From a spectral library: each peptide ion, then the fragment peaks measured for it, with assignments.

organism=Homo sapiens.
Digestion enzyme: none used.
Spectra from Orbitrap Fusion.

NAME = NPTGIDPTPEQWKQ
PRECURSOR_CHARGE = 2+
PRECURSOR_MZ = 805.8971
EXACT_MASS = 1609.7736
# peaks
#1 100.946: I = 1
#2 104.965: I = 1
#3 112.421: I = 1
#4 121.615: I = 1
#5 126.936: I = 1
#6 129.102: I = 20
#7 139.327: I = 2
#8 147.076: I = 2 y1
#9 159.092: I = 7 imm W
#10 160.375: I = 2
#11 163.690: I = 2
#12 165.592: I = 2
#13 171.113: I = 3 int(GI)
#14 172.911: I = 2
#15 173.470: I = 13
#16 173.479: I = 3
#17 174.327: I = 2
#18 181.097: I = 3 int(PT-H2O)
#19 184.108: I = 7 a2
#20 188.533: I = 2
#21 195.077: I = 7 b2-NH3
#22 196.652: I = 2
#23 199.108: I = 4 int(PT)
#24 212.103: I = 19 b2
#25 227.103: I = 6 int(PE)
#26 251.036: I = 3
#27 251.114: I = 4
#28 256.130: I = 2 int(PTG)
#29 275.171: I = 14 y2
#30 296.123: I = 11 b3-NH3
#31 298.155: I = 8
#32 313.151: I = 4 b3
#33 315.144: I = 2 int(QW)
#34 315.180: I = 3 int(WK)
#35 352.161: I = 9 b4-H2O
#36 353.145: I = 18 b4-NH3
#37 355.160: I = 20 int(PEQ)
#38 370.173: I = 8 b4
#39 387.188: I = 4 int(TGID)
#40 425.204: I = 3 int(PTPE)
#41 455.261: I = 5 a5
#42 461.250: I = 6 y3
#43 483.257: I = 4 b5
#44 484.239: I = 20 int(PTGID)
#45 541.238: I = 7 int(PEQW)
#46 553.263: I = 5 int(PTPEQ)
#47 571.298: I = 6 y4-H2O
#48 589.311: I = 4 y4
#49 598.282: I = 12 b6
#50 670.323: I = 4
#51 715.278: I = 4
#52 749.375: I = 14
#53 796.391: I = 5 b8
#54 801.924: I = 3
#55 803.390: I = 10
#56 815.403: I = 53 y6
#57 854.368: I = 8
#58 867.438: I = 8
#59 916.453: I = 5 y7
#60 957.050: I = 4
#61 1013.509: I = 100 y8
#62 1043.483: I = 5
#63 1128.539: I = 39 y9
#64 1242.609: I = 5
#65 1243.599: I = 5
#66 1256.212: I = 5
#67 1298.637: I = 17 y11
#68 1400.670: I = 6
#69 1565.776: I = 5
Chance of being right: 99%

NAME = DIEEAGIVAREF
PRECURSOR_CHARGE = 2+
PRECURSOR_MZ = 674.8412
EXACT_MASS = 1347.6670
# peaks
#1 104.769: I = 2
#2 114.322: I = 3
#3 119.858: I = 3
#4 127.735: I = 4
#5 129.102: I = 3
#6 130.050: I = 3
#7 131.170: I = 3
#8 132.619: I = 3
#9 147.076: I = 7
#10 168.609: I = 4
#11 173.467: I = 6
#12 173.476: I = 25
#13 185.444: I = 4
#14 195.937: I = 4
#15 196.007: I = 4
#16 201.123: I = 59 a2
#17 202.434: I = 4
#18 224.166: I = 5
#19 229.118: I = 10 b2
#20 241.083: I = 5 int(EE-H2O)
#21 245.112: I = 48
#22 259.092: I = 6 int(EE)
#23 273.020: I = 4
#24 332.972: I = 7
#25 358.161: I = 8 b3
#26 368.495: I = 6
#27 503.392: I = 6
#28 522.267: I = 22 y4
#29 567.606: I = 6
#30 598.366: I = 10
#31 599.370: I = 33
#32 615.259: I = 7 b6
#33 621.334: I = 55 y5
#34 734.418: I = 10 y6
#35 791.438: I = 100 y7
#36 862.479: I = 79 y8
#37 899.619: I = 8
#38 991.514: I = 30 y9
#39 1017.013: I = 8
#40 1091.099: I = 9
#41 1120.562: I = 57 y10
Chance of being right: 99%